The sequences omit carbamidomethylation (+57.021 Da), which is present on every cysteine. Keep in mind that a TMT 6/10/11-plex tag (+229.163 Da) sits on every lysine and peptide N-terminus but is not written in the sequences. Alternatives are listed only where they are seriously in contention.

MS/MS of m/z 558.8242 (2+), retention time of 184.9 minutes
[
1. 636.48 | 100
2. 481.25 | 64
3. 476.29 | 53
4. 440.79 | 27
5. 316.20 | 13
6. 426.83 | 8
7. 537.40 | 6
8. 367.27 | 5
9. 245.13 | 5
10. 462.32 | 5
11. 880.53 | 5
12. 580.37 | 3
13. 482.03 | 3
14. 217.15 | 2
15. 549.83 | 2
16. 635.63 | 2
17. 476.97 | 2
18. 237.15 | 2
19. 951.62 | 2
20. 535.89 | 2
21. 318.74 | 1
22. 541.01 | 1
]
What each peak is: 237.15: y_2 | 481.25: y_4 | 580.37: y_5 | 367.27: b_1 | 537.40: b_3 | 636.48: b_4 | 880.53: b_6 | 440.79: b_6(2+) | 951.62: b_7 | 476.29: b_7(2+) | 549.83: precursor-18(2+)
Best match: HGLVPFAF
Match probability: 99%
Chemical formula: C53[13C]4H82N11[15N]O11
Calculated monoisotopic mass: 1115.6331 Da
Matched intensity: 86%
Bonds covered: 5 of 7
Protein match: Serine/arginine-rich splicing factor 9 (SRSF9, Q13242)
Position in protein: 49-56
Protein's organism: Homo sapiens
Neutral mass: 1115.634 Da
Specificity: one end was not made by the enzyme

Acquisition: Material from Homo sapiens was analysed. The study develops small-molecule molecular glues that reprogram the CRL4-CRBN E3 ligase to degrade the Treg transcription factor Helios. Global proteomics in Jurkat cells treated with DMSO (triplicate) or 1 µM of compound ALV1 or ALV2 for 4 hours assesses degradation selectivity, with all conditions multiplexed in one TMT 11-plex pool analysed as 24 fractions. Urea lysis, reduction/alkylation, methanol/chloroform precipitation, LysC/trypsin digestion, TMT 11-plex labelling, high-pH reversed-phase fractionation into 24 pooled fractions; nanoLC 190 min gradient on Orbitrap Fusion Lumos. Recorded for this sample: run type: fraction series; strain: Jurkat; material: cells; health: T-cell acute lymphoblastic leukemia cell line; time: 4 hours; tmt channels: vehicle (DMSO) x3, ALV1 1 µM, ALV2 1 µM; fraction: 13. Digestion protease: trypsin. Tandem mass spectra were obtained on Orbitrap Fusion Lumos by means of CID fragmentation. Fragment m/z values are accurate only to about 0.5.